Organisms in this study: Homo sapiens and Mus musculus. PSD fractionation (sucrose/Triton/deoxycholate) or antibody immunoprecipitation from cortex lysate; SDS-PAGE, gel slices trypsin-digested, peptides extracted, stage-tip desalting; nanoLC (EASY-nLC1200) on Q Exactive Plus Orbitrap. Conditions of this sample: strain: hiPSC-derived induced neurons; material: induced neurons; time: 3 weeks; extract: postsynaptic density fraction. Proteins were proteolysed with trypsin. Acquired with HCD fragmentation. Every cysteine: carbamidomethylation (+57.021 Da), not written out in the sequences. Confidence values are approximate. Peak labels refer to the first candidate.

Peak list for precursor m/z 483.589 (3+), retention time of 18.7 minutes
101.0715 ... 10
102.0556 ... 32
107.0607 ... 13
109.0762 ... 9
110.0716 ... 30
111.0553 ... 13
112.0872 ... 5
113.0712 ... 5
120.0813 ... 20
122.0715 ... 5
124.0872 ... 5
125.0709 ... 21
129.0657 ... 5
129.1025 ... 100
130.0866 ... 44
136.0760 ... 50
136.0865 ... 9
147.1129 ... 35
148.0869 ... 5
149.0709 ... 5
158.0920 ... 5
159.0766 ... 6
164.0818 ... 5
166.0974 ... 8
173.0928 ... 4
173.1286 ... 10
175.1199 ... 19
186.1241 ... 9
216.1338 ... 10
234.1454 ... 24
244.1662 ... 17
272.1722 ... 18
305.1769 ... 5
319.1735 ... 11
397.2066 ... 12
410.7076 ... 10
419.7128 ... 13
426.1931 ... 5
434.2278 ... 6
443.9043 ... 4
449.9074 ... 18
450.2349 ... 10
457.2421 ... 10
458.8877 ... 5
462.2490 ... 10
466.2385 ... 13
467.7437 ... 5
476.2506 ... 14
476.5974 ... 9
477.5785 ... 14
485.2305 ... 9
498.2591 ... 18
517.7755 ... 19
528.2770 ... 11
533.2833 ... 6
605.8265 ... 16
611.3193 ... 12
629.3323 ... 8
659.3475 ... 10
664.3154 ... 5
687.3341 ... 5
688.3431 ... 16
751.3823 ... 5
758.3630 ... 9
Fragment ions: 102.0556 (imm E); 110.0716 (imm H); 111.0553 (b2-H2O^2); 112.0872 (imm R-NH3); 129.1025 (y1-H2O); 130.0866 (y1-NH3); 136.0760 (imm Y); 147.1129 (y1); 216.1338 (y2-H2O); 234.1454 (y2); 319.1735 (b5^2); 397.2066 (y3); 410.7076 (b7-H2O^2); 419.7128 (b7^2); 449.9074 (y11^3); 467.7437 (b8-NH3^2); 476.2506 (b8^2); 477.5785 (p-H2O^3); 498.2591 (y4); 517.7755 (b9-H2O^2); 605.8265 (y10^2); 751.3823 (b6)
Peptide call: THRIENSLTYSK, 99%
Elemental formula: C62H101N19O21; Monoisotopic mass: 1447.7419 Da; Intensity explained: 57%; Cleavages seen: 9 of 11; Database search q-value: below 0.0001; From protein: ELMO domain-containing protein 2 (ELMOD2, Q8IZ81); Species: Homo sapiens; Measured neutral mass: 1447.745 Da